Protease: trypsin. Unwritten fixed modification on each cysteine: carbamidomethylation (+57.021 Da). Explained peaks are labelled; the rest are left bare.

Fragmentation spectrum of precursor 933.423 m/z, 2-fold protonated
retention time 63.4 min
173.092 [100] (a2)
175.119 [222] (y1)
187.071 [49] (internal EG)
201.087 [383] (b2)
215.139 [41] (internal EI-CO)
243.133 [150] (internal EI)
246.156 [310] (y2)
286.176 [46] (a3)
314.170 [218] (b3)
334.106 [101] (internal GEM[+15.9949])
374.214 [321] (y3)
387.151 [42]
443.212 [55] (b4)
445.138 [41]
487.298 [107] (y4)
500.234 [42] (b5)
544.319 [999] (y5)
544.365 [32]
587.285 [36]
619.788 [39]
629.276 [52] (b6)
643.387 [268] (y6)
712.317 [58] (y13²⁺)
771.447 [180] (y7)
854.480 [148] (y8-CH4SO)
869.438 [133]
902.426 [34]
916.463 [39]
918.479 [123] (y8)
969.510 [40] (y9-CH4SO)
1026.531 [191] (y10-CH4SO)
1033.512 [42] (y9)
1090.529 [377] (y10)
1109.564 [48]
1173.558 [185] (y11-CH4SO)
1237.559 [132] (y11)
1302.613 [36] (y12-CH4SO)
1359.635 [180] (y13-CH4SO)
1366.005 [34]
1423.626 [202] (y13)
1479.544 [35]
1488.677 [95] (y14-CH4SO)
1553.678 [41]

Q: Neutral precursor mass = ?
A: 1864.831 Da, i.e. (m/z − 1.00728) × 2.

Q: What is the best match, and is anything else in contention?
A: AEIEGEM[+15.9949]GDM[+15.9949]QVGLQAR, probability 99%

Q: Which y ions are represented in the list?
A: y1, y2, y3, y4, y5, y6, y7, y8, y9, y10, y11 and y13.

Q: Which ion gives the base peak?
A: The ion y5 accounts for m/z 544.319: the last 5 residues (GLQAR), charge 1+.

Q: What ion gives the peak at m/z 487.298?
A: m/z: 487.298 | Ion: y4 | Description: the last 4 residues (LQAR), charge 1+